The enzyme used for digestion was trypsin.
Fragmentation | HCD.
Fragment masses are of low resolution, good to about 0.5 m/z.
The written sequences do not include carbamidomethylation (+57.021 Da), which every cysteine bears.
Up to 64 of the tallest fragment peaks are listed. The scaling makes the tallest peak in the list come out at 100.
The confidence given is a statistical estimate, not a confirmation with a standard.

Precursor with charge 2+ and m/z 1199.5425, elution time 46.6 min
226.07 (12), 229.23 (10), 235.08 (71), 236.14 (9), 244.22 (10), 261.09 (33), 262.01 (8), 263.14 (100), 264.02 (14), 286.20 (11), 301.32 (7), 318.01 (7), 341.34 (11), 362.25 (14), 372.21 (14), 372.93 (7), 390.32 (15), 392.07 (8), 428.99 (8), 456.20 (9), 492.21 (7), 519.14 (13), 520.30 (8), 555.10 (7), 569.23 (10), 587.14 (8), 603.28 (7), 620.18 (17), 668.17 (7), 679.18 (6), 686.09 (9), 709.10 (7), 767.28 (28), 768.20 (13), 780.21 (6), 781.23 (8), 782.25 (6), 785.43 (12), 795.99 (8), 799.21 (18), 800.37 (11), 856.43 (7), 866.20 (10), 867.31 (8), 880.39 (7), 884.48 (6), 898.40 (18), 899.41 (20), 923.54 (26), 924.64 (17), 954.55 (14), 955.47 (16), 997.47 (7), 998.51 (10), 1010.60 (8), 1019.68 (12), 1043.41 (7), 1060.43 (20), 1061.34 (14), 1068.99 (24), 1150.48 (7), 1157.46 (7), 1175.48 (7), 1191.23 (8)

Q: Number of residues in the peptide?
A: It has 20 residues.

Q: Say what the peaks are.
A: a2 235.08; y2 261.09; b2 263.14; b3 362.25; y3-H2O 372.21; y3 390.32; y4 519.14; y5 620.18; b6 679.18; y6 767.28; y6 13C 768.20; a7 780.21; y13++ 795.99; y7 866.20; y8 923.54; y8 13C 924.64; y16++ 954.55; b8 955.47; y9-NH3 1043.41; y9 1060.43; y9 13C 1061.34; b10-H2O 1157.46; b10 1175.48

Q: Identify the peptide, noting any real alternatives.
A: {"VYVEGMEFYGYHGVFTEENK": "high, 99%"}

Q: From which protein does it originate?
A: Dihydroneopterin aldolase (folB, P28823), residues 4 to 23.